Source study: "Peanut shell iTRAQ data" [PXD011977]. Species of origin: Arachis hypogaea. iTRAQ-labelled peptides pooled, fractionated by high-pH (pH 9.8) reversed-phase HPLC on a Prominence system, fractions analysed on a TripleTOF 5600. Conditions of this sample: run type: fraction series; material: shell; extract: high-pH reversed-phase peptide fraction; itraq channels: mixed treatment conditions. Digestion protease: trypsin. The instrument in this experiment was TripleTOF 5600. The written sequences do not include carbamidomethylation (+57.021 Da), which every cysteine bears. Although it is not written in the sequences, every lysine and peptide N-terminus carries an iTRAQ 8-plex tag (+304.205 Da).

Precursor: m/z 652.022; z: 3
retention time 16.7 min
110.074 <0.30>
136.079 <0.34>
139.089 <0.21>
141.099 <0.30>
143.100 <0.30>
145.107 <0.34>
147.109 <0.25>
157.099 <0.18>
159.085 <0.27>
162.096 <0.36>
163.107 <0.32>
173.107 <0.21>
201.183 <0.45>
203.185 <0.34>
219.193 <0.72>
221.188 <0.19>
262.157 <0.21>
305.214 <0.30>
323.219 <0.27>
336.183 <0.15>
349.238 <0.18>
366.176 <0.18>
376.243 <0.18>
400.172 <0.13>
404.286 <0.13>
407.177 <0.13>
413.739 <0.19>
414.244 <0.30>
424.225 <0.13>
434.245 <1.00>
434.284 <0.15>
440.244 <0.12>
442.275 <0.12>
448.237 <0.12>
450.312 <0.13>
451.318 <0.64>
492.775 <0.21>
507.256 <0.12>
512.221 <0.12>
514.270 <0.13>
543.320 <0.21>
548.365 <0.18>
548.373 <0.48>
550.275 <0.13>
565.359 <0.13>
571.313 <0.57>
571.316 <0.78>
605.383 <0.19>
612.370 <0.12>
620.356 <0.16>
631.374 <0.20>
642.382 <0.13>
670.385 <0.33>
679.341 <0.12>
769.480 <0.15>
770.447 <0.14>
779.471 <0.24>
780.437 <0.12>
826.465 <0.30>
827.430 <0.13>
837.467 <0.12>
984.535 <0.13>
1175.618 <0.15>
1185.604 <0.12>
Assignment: EHVVGWYSSGPK (98%)
Mods: only the fixed ones; Calculated monoisotopic mass: 1953.0570 Da; Matched intensity: 27%; Cleavages seen: 8 of 11; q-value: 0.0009; Observed mass: 1953.044 Da; Residues the ladder does not order: E1-H2, W6-Y7
Assignments:
immonium H	110.074
tag ion	305.214
b5(2+)	413.739
y1-NH3	434.284
y1	451.318
a2	543.320
y2	548.373
b2	571.313
y3	605.383
a3	642.382
b3	670.385
y5	779.471
b5	826.465
b7	1175.618
y8	1185.604